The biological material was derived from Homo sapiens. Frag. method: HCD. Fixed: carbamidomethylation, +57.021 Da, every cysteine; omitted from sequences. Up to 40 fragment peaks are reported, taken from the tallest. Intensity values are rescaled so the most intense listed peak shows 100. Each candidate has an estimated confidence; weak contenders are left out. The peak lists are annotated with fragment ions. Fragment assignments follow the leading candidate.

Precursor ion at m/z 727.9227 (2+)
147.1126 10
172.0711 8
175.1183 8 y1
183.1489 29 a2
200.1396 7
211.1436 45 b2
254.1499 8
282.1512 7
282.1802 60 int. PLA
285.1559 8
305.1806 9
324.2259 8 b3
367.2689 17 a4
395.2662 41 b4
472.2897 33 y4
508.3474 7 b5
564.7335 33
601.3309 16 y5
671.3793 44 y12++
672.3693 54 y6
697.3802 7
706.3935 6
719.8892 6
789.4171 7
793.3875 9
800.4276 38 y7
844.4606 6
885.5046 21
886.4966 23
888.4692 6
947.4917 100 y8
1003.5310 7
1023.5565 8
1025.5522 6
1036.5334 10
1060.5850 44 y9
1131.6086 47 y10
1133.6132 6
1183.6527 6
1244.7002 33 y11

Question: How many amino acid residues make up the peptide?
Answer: 13 residues long.

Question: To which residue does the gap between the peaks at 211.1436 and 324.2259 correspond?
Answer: Difference 113.0823, in line with leucine or isoleucine (L/I) (residue mass 113.0841).

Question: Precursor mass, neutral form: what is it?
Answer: Applying (m/z − 1.00728) × 2 yields 1453.831 Da.

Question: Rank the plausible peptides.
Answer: {"IPLAIFQAEPTVR": "firm"}